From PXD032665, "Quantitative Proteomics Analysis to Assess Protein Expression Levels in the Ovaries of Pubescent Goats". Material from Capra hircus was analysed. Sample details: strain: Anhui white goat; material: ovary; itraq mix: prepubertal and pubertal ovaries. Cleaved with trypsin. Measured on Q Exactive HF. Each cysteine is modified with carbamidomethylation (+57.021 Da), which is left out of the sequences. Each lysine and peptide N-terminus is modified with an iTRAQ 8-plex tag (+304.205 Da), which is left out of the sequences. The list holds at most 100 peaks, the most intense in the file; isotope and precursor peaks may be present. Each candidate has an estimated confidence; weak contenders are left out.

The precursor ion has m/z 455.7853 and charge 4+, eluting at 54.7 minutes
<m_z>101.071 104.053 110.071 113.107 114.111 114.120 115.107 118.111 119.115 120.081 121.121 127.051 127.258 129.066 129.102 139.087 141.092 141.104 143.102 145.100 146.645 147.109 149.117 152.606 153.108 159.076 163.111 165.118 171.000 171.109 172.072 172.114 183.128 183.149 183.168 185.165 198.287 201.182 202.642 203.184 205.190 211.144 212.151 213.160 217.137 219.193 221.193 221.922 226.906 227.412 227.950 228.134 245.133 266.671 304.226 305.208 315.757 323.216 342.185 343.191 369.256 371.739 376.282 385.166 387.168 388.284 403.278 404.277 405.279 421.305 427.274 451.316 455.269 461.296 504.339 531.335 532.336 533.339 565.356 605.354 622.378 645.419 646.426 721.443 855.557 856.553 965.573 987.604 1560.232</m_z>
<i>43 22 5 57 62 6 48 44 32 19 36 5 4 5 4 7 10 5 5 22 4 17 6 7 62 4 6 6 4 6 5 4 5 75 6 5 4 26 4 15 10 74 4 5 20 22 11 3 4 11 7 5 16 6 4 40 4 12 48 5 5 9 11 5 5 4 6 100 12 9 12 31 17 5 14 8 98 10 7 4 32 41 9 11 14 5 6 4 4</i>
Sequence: VQIPIMLVGNK (99%)
PTMs: only the fixed ones
Mass error: -5.2 ppm
Share of listed intensity explained: 53%
Bonds covered: 8 of 10
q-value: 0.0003
Neutral mass: 1819.112 Da
Annotated peaks: imm(Q) = 101.071 | imm(M) = 104.053 | reporter ion = 113.107 | reporter ion = 114.111 | reporter ion = 114.120 | reporter ion = 115.107 | reporter ion = 118.111 | reporter ion = 119.115 | reporter ion = 121.121 | cleaved tag = 305.208 | a1 = 376.282 | b1 = 404.277 | b1 13C = 405.279 | y1 = 451.316 | int. IPIM = 455.269 | a2 = 504.339 | b2 = 532.336 | b2 13C = 533.339 | y2 = 565.356 | y3-NH3 = 605.354 | y3 = 622.378 | b3 = 645.419 | b3 13C = 646.426 | y4 = 721.443 | b5 = 855.557 | b5 13C = 856.553 | y6 = 965.573